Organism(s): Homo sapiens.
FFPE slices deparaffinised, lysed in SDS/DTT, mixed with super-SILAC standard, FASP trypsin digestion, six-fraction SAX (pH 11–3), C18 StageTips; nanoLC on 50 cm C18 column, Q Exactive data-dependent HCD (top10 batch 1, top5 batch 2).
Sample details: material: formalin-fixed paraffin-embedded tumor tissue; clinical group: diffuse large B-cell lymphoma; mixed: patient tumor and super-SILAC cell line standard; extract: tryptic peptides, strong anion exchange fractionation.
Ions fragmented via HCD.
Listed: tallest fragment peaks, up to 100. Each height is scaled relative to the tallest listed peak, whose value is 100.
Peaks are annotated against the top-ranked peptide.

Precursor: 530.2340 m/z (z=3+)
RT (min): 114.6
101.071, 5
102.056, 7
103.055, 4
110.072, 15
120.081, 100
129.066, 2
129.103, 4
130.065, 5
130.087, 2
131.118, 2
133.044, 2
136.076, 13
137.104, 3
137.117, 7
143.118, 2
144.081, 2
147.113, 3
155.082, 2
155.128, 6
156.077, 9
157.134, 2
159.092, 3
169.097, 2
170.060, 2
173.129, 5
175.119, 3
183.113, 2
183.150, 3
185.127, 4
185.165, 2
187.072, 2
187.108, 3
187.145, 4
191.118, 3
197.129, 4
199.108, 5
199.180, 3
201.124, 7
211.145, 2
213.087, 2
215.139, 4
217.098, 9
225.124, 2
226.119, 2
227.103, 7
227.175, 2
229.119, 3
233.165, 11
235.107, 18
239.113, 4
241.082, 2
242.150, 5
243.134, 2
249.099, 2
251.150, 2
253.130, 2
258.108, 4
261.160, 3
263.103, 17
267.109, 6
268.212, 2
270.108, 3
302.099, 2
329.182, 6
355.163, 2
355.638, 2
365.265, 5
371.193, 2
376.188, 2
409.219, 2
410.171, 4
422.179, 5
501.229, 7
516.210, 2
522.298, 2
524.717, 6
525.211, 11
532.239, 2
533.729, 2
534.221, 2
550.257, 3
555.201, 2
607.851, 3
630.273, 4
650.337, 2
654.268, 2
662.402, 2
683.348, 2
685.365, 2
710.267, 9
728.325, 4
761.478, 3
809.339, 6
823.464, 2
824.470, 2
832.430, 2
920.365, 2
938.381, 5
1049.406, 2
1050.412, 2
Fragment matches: {"156.077": "y(1)", "422.179": "y(3)", "710.267": "y(5)", "355.638": "y(5)++", "809.339": "y(6)", "938.381": "y(7)", "533.729": "y(8)++", "263.103": "b(2)", "410.171": "b(3)", "267.109": "y(2)-H2O", "920.365": "y(7)-H2O", "1049.406": "y(8)-NH3", "524.717": "y(8)-H2O++", "525.211": "y(8)-NH3++", "235.107": "a(2)", "201.124": "internal EV-CO", "229.119": "internal EV", "233.165": "internal FL-CO", "242.150": "internal LQ", "258.108": "internal QE", "261.160": "internal FL", "371.193": "internal LQE", "376.188": "internal DFL", "555.201": "internal C[+57.0215]QHE", "101.071": "Imm-Q", "102.056": "Imm-E", "110.072": "Imm-H", "120.081": "Imm-F", "133.044": "Imm-C(cam)", "1050.412": "y(8)-NH3 M+1"}
Top candidate: FDFLQEVC[+57.0215]QHEH
ID confidence: secure, 99%
Precursor error: +1.6 ppm
Intensity explained: 56%
Cleavages seen: 8 of 11
Observed mass: 1587.680 Da
Order not fixed by the main ion series: F1-D2, C8-Q9, H10-E11